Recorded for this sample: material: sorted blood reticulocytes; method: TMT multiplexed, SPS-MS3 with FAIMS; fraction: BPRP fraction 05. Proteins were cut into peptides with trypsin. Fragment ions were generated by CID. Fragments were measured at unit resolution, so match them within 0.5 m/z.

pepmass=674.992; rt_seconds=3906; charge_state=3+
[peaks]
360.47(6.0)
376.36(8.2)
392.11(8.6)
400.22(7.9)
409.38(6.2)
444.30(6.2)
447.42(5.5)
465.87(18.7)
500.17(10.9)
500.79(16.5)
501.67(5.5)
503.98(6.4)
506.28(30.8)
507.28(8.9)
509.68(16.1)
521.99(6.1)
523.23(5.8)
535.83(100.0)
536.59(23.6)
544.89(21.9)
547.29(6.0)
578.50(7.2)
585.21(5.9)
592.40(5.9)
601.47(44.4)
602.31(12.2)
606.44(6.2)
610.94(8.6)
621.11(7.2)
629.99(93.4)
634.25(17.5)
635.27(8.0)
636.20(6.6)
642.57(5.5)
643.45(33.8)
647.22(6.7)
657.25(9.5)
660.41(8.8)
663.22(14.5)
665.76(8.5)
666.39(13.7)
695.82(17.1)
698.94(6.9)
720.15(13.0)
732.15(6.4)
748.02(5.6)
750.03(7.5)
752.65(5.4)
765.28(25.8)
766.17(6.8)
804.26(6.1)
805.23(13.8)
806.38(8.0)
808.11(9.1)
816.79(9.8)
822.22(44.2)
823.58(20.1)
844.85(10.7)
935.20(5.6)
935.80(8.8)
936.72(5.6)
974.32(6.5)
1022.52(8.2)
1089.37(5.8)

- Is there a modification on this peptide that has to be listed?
  Modified: yes (a TMT 6/10/11-plex tag on the N-terminus and carbamidomethylation on C15).

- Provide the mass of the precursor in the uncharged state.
  2021.954 Da, where the mass equals 3 times (m/z − 1.00728).

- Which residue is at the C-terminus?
  Arginine, written R.

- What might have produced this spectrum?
  [+229.1629]-EMETPLSALGMQNGC[+57.0215]R
Est. probability: 99%

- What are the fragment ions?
  392.11 (y3+), 465.87 (b6++), 503.98 (y9++), 506.28 (y4+), 507.28 (y4+ M+1), 535.83 (b8-H2O++), 544.89 (b8++), 547.29 (y10++), 601.47 (b9++), 629.99 (b10++), 634.25 (y5+), 635.27 (y5+ M+1), 643.45 (y12-H2O++), 695.82 (b11++), 720.15 (b4+), 765.28 (y6+), 766.17 (y6+ M+1), 804.26 (y7-H2O+), 805.23 (y7-NH3+), 806.38 (y7-NH3+ M+1), 816.79 (b13++), 822.22 (y7+), 844.85 (b14++)

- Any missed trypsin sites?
  None.

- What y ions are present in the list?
  y3, y4, y5, y6, y7, y9 and y10.

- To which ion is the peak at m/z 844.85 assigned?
  The identity of the m/z 844.85 peak is b14++: the first 14 residues (EMETPLSALGMQNG), charge 2+.

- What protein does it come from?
  BAG family molecular chaperone regulator 1 (Bag1, Q60739, Mus musculus), residues 209 to 224.